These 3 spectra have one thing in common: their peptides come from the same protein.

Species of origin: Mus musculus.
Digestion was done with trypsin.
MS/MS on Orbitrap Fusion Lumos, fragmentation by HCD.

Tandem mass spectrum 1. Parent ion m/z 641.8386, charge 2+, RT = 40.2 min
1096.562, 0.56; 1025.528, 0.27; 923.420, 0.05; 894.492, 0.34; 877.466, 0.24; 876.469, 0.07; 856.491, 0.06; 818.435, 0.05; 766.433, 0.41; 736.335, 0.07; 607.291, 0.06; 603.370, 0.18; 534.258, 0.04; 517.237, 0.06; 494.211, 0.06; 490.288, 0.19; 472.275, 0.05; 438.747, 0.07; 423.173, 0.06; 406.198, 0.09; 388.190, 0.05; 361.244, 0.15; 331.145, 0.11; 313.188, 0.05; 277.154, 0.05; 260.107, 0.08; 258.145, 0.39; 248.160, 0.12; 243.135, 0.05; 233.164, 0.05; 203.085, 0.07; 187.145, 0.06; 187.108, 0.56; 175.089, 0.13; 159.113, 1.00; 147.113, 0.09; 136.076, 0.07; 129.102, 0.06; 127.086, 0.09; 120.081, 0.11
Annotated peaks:
y1+ +K 147.113
y2+ +T 248.160
y3+ +L 361.244
y4+ +E 490.288
y5+ +L 603.370
y6+ +Y 766.433
y7+ +Q 894.492
y8+ +M 1025.528
y9+ +A 1096.562
b2+ +SV 187.108
b3+ +A 258.145
y1-H2O+ 129.102
y4-H2O+ 472.275
y7-NH3+ 877.466
y7-H2O++ 438.747
a2+ 159.113
internal AM-CO 175.089
internal AM 203.085
internal LE 243.135
internal MQ 260.107
internal YL 277.154
internal AMQ 331.145
internal YLE 406.198
internal MQY 423.173
internal QYLE 534.258
imm. Y 136.076
Suggested sequence: SVAMQYLELTK - 99%

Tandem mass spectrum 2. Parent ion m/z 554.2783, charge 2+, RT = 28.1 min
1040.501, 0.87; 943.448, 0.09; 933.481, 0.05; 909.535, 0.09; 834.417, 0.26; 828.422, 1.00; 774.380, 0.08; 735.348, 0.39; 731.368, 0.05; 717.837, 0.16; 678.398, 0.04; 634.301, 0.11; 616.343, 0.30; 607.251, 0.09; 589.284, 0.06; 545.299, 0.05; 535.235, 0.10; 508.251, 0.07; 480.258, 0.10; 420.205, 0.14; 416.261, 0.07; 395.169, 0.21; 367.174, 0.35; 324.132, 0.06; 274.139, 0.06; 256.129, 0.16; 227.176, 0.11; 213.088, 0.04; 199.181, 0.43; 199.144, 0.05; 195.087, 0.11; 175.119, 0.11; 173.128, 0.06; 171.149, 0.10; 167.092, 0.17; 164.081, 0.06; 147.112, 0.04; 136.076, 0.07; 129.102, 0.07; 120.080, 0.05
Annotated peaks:
y1+ +R 175.119
y4+ +MGG 420.205
y5+ +D 535.235
y6+ +V 634.301
y7+ +T 735.348
y8+ +V 834.417
y9+ +V 933.481
b3+ +SSV 274.139
b3-H2O+ 256.129
Suggested sequence: SSVVTVDMGGR - 99%

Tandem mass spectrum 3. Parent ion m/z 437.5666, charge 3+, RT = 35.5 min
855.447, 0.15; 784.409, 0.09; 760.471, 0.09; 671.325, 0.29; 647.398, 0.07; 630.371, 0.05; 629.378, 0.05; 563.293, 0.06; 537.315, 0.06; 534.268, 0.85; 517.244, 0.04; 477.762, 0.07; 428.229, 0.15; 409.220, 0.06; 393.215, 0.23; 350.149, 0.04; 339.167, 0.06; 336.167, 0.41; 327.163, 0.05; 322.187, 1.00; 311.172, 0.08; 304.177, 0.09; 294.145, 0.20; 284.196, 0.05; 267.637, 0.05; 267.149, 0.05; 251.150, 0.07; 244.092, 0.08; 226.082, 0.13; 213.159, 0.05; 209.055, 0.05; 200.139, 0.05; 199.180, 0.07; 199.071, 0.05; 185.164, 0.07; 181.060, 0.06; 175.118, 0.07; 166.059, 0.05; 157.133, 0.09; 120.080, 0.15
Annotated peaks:
y1+ +R 175.118
y2+ +F 322.187
y4+ +PD 534.268
y4++ 267.637
y5+ +H 671.325
y5++ 336.167
y6+ +I 784.409
y7+ +A 855.447
y7++ 428.229
y8++ +V 477.762
b2+ +EN 244.092
y2-H2O+ 304.177
y4-NH3+ 517.244
y5-H2O++ 327.163
b2-H2O+ 226.082
b3-H2O+ 339.167
internal LV-CO 185.164
internal LV 213.159
internal IH 251.150
internal LVA 284.196
internal HPD 350.149
imm. F 120.080
Suggested sequence: ENLVAIHPDFR - 99%

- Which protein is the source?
  von Willebrand factor A domain-containing protein 8 (Vwa8, Q8CC88).